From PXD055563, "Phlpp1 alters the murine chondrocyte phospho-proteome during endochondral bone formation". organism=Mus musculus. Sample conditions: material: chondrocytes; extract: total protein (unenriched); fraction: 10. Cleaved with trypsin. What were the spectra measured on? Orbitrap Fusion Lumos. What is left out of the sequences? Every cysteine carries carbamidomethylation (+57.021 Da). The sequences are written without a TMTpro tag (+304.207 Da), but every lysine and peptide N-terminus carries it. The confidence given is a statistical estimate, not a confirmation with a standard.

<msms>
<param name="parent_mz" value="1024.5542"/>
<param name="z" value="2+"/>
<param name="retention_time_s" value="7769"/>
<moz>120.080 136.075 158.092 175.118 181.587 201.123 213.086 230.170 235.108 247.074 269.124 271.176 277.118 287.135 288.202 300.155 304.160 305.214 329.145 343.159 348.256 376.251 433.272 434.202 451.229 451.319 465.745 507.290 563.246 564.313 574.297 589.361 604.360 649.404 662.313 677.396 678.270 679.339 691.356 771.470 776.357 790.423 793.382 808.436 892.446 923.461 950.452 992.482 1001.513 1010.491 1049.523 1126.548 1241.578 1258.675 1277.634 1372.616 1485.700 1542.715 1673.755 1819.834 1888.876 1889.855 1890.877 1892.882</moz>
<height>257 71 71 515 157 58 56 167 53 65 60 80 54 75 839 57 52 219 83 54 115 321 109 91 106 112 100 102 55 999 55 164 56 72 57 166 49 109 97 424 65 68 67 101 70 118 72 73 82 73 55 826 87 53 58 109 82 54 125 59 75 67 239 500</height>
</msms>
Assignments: 288.202 -> y2, 175.118 -> y1, 771.470 -> y7, 305.214 -> cleaved tag, 433.272 -> b1, 691.356 -> b3, 271.176 -> y2-NH3, 950.452 -> b5, 158.092 -> y1-NH3, 790.423 -> b4, 1277.634 -> b8, 300.155 -> int(IDA), 1049.523 -> b6, 1258.675 -> y11
Proposed peptide: QEEVCVIDALLADIR
Certainty: 99%
Modified residues: only the fixed ones
Formula: C82[13C]7H151N21[15N]2O29S
Calculated monoisotopic mass: 2047.0944 Da
Mass error: -0.3 ppm
Bonds covered: 8 of 14
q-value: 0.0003
Protein's organism: Mus musculus
Residues the ladder does not order: I7-D8, A9-D13